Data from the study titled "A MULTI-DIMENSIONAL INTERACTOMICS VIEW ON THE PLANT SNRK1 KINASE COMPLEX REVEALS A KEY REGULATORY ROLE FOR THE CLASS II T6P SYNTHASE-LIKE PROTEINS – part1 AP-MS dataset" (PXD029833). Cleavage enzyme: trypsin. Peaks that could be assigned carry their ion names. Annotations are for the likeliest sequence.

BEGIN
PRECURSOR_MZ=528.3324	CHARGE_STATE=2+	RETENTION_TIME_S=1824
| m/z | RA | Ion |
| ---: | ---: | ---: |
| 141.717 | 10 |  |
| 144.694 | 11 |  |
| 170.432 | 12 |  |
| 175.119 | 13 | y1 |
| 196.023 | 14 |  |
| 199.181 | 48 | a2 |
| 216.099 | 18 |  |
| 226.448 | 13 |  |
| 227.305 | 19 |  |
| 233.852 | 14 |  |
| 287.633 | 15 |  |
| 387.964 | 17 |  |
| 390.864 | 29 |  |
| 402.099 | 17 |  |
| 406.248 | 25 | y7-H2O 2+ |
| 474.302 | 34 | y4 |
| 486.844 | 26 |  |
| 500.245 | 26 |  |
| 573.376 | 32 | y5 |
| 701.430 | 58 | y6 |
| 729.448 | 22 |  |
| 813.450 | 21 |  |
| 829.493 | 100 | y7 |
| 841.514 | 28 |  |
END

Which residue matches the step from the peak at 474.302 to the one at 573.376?
The match is valine (V): gap 99.074, residue mass 99.068.

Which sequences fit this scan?
#1 IIQQVTVVR, probability 99%

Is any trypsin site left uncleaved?
No, none.

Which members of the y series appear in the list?
y1, y4, y5, y6 and y7.